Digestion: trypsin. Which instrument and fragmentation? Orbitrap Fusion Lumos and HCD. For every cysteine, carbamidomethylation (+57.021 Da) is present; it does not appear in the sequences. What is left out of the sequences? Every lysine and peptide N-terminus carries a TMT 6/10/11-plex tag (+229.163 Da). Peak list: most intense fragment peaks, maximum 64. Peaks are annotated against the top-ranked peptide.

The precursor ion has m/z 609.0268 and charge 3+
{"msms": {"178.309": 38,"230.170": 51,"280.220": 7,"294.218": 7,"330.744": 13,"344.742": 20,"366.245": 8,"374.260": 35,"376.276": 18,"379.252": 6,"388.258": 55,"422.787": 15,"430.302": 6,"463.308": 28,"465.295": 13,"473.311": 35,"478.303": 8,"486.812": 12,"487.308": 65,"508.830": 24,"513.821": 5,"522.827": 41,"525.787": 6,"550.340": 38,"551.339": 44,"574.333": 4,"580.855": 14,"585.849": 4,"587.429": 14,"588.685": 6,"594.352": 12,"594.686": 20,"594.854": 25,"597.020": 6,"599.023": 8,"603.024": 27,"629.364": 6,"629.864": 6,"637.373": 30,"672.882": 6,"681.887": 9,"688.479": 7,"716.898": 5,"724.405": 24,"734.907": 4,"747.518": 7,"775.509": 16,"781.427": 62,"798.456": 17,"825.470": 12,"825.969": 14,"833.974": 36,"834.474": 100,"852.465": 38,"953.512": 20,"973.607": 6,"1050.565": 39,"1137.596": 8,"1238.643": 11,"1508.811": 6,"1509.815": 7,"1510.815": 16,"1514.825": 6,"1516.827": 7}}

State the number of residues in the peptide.
It contains 12 residues.

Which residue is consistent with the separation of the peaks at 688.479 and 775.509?
The gap amounts to 87.030; the matching residue is serine (S) at residue mass 87.032.

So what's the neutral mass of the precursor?
Mass (neutral) 1824.059 Da, computed as (m/z − 1.00728) × 3.

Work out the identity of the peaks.
230.170: whole tag, 294.218: b1 2+, 344.742: b2 2+, 376.276: y1, 379.252: b3-H2O 2+, 388.258: b3 2+, 463.308: y2, 478.303: b5-H2O 2+, 487.308: b5 2+, 513.821: b6-H2O 2+, 522.827: b6 2+, 525.787: y9 2+, 550.340: y3, 551.339: b7 2+, 585.849: b8-H2O 2+, 587.429: b1, 594.854: b8 2+, 603.024: prec-H2O 3+, 629.364: b9-H2O 2+, 629.864: b9-H2O 2+ isotope, 637.373: y4, 672.882: b10-H2O 2+, 681.887: b10 2+, 688.479: b2, 724.405: y5, 747.518: a3, 775.509: b3, 781.427: y6, 852.465: y7, 953.512: y8, 973.607: b5, 1050.565: y9, 1137.596: y10, 1238.643: y11

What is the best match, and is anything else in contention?
KTSPTAGSSSSK
Posterior probability: 0.99
Competing matches: none